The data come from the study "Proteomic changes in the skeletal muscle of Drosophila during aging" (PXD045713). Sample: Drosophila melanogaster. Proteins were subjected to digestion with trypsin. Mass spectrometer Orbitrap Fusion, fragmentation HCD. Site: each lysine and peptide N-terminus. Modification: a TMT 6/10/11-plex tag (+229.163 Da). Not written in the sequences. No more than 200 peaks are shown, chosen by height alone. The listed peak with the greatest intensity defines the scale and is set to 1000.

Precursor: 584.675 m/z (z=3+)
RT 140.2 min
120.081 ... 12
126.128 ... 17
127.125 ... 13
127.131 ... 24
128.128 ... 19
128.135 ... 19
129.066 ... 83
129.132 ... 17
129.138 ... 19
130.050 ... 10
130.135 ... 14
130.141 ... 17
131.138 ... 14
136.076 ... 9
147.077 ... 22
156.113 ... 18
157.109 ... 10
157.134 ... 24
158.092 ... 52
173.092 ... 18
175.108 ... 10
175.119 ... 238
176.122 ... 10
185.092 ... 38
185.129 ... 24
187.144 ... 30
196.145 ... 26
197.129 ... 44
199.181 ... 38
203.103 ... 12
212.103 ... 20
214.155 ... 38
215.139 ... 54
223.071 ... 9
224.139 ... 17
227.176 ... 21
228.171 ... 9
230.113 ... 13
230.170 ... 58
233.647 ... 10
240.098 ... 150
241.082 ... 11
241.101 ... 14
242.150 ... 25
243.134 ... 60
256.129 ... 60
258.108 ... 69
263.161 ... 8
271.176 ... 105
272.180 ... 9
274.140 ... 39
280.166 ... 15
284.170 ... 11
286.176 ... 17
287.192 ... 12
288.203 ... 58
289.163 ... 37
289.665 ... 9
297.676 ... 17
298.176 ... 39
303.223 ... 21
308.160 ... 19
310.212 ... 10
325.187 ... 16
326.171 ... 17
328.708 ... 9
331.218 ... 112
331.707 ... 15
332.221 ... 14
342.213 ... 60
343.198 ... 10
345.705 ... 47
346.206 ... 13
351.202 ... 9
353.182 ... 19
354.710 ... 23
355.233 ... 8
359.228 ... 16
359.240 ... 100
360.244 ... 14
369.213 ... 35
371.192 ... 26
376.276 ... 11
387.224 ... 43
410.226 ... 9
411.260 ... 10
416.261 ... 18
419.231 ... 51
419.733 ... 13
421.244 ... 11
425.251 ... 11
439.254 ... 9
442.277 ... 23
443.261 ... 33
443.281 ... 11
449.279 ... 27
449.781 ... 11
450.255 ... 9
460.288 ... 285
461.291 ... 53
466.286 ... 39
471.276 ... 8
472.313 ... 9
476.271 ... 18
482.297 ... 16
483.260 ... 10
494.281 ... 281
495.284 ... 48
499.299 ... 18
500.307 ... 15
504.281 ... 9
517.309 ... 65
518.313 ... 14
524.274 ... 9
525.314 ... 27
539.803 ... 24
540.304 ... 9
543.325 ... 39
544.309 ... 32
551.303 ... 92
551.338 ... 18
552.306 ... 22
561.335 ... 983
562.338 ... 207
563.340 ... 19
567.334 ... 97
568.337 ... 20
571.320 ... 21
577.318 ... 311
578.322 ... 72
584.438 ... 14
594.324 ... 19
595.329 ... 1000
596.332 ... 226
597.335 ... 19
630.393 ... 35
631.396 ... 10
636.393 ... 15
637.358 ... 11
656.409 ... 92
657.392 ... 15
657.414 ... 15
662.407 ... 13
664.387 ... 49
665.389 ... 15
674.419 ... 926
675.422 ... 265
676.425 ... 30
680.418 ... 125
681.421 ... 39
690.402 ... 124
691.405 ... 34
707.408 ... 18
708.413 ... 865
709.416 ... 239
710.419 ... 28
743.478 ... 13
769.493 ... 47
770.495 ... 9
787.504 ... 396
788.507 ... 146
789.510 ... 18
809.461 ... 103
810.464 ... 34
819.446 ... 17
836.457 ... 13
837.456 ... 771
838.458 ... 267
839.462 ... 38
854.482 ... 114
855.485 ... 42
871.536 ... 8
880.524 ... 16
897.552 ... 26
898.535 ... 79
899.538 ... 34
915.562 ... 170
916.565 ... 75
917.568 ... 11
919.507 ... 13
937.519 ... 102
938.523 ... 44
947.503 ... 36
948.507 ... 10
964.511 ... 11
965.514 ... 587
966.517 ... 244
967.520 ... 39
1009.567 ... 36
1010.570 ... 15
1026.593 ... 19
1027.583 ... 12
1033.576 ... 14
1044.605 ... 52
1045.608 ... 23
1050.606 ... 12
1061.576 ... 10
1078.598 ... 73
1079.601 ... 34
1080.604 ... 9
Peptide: TYTLEQLLTTALR
Probability correct: 99%
Elemental formula: C76[13C]4H135N18[15N]O24 | Theoretical neutral mass: 1751.0032 Da | Intensity explained: 88% | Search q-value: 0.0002 | Neutral mass: 1751.003 Da
Annotation:
y1: 175.12
y2: 288.20
y3: 359.24
y4: 460.29
y5: 561.34
y6: 674.42
y7: 787.50
y8: 915.56
y9: 1044.61
b1: 331.22
b2: 494.28
b3: 595.33
b4: 708.41
b5: 837.46
b6: 965.51
b7: 1078.60
y1-H2O: 157.11
y1-NH3: 158.09
y2-NH3: 271.18
y3-NH3: 342.21
y4-H2O: 442.28
y4-NH3: 443.26
y5-H2O: 543.33
y5-NH3: 544.31
y6-H2O: 656.41
y6-NH3: 657.39
y6-H2O²⁺: 328.71
y7-H2O: 769.49
y8-H2O: 897.55
y8-NH3: 898.54
y8-H2O²⁺: 449.28
y9-H2O: 1026.59
y9-NH3: 1027.58
b2-H2O: 476.27
b3-H2O: 577.32
b4-H2O: 690.40
b5-H2O: 819.45
b6-H2O: 947.50
b7-NH3: 1061.58
a1: 303.22
a2: 466.29
a3: 567.33
a4: 680.42
a5: 809.46
a6: 937.52
a7: 1050.61
internal-AL-CO: 157.13
internal-TA: 173.09
internal-TT-CO: 175.11
internal-TT-H2O: 185.09
internal-AL: 185.13
internal-TL-CO: 187.14
internal-TL-H2O: 197.13
internal-LL-CO: 199.18
internal-TT: 203.10
internal-QL-CO: 214.16
internal-TL: 215.14
internal-LL: 227.18
internal-EQ-CO: 230.11
internal-EQ-H2O: 240.10
internal-QL: 242.15
internal-LE: 243.13
internal-TTA-H2O: 256.13
internal-EQ: 258.11
internal-TTA: 274.14
internal-TAL: 286.18
internal-LEQ-H2O: 353.18
internal-QLL: 355.23
internal-LEQ: 371.19
internal-LTTA: 387.22
imm(Y): 136.08
intact tag: 230.17
reporter ion: 126.13
reporter ion: 127.13
reporter ion: 127.13
reporter ion: 128.13
reporter ion: 128.14
reporter ion: 129.13
reporter ion: 129.14
reporter ion: 130.14
reporter ion: 130.14
reporter ion: 131.14
y1 isotope: 176.12
internal-EQ-H2O isotope: 241.10
y2-NH3 isotope: 272.18
b1 isotope: 332.22
y3 isotope: 360.24
y4-H2O isotope: 443.28
y8-H2O²⁺ isotope: 449.78
y4 isotope: 461.29
b2 isotope: 495.28
y5 isotope: 562.34
y5 2nd isotope: 563.34
a3 isotope: 568.34
b3-H2O isotope: 578.32
b3 isotope: 596.33
b3 2nd isotope: 597.34
y6-H2O isotope: 657.41
y6 isotope: 675.42
y6 2nd isotope: 676.43
a4 isotope: 681.42
b4-H2O isotope: 691.41
b4 isotope: 709.42
b4 2nd isotope: 710.42
y7-H2O isotope: 770.50
y7 isotope: 788.51
y7 2nd isotope: 789.51
a5 isotope: 810.46
b5 isotope: 838.46
b5 2nd isotope: 839.46
y8-NH3 isotope: 899.54
y8 isotope: 916.57
y8 2nd isotope: 917.57
a6 isotope: 938.52
b6-H2O isotope: 948.51
b6 isotope: 966.52
b6 2nd isotope: 967.52
y9 isotope: 1045.61
b7 isotope: 1079.60
b7 2nd isotope: 1080.60